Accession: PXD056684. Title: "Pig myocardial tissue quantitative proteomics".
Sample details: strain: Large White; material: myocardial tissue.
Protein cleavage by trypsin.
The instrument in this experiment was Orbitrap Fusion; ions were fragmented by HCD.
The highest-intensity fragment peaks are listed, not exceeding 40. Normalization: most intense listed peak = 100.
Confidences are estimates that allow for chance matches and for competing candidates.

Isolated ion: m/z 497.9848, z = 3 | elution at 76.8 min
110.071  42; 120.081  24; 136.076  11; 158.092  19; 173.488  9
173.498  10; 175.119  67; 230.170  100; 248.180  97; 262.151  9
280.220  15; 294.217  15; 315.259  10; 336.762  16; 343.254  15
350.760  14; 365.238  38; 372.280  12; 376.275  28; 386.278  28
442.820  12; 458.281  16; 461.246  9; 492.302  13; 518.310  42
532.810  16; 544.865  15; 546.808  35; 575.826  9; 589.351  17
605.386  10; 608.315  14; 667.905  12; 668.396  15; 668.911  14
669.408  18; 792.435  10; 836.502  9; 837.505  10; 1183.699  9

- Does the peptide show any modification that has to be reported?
  Yes, a TMT 6/10/11-plex tag on the N-terminus and a TMT 6/10/11-plex tag on K1.

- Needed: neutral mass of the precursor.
  With 1.00728 as the proton mass, (m/z − 1.00728) × 3 = 1490.933 Da.

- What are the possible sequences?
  {"(tmt)-K(tmt)IAIFGATGR": 0.99}

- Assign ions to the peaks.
  F immonium 120.081 | y1-NH3 158.092 | y1 175.119 | cleaved tag 230.170 | b1++ 294.217 | b2++ 350.760 | b3++ 386.278 | b4++ 442.820 | y5 461.246 | b6++ 544.865 | y6 608.315 | y8 792.435

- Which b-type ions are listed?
  b1, b2, b3, b4 and b6.

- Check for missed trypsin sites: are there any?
  1, located after K1.

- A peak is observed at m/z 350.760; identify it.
  The ion observed at m/z 350.760 is b2++. It represents the first 2 residues (KI), charge 2+.

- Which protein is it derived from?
  Flavin reductase (NADPH) (BLVRB, A0A4X1SPS1), residues 5 to 14.